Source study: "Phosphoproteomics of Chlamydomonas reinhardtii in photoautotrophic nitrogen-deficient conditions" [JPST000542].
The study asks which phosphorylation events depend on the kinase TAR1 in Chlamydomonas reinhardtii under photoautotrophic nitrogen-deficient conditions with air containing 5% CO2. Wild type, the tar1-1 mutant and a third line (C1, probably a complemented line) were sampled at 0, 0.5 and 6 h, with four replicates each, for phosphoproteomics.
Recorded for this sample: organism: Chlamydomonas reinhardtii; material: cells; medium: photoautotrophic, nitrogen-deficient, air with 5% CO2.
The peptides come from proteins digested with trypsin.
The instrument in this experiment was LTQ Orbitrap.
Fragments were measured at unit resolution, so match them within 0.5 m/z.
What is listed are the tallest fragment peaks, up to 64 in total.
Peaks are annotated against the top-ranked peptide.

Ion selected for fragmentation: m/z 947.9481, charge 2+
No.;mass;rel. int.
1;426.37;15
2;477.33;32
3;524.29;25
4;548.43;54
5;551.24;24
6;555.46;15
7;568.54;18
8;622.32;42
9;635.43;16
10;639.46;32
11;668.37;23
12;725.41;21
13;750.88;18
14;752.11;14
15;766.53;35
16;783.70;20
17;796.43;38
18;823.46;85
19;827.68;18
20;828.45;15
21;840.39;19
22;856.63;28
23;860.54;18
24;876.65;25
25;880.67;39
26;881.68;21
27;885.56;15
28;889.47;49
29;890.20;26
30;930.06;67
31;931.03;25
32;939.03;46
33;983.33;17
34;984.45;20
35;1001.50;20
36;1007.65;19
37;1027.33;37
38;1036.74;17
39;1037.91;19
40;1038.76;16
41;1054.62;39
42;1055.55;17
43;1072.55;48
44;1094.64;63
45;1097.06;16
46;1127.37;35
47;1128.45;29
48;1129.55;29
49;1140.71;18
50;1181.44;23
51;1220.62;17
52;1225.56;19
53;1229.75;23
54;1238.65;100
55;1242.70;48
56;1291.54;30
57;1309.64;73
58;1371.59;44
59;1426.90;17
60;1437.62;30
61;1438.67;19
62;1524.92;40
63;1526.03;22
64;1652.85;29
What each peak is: 426.37 y4-H3PO4, 524.29 y4, 555.46 y5-H3PO4, 668.37 y6-H3PO4, 725.41 y7-H3PO4, 766.53 y6, 796.43 y8-H3PO4, 823.46 y7, 939.03 p-H2O^2, 984.45 b13-NH3, 1001.50 b13, 1007.65 y9, 1072.55 b14, 1094.64 y10, 1140.71 y12-H3PO4, 1220.62 y12-H2O, 1225.56 b16-NH3, 1238.65 y12, 1242.70 b16, 1309.64 y13, 1371.59 b17, 1426.90 y16-H3PO4, 1437.62 y15, 1438.67 y15+i, 1524.92 y16, 1526.03 y16+i, 1652.85 y18
Rank 1: NGAGASGAAGSSLAGLES[Phospho]PIK (confidence 99%)
PTMs: phosphorylation on S18; Elemental formula: C75H128N23O32P; Precursor error: -0.9 ppm; Matched intensity: 49%; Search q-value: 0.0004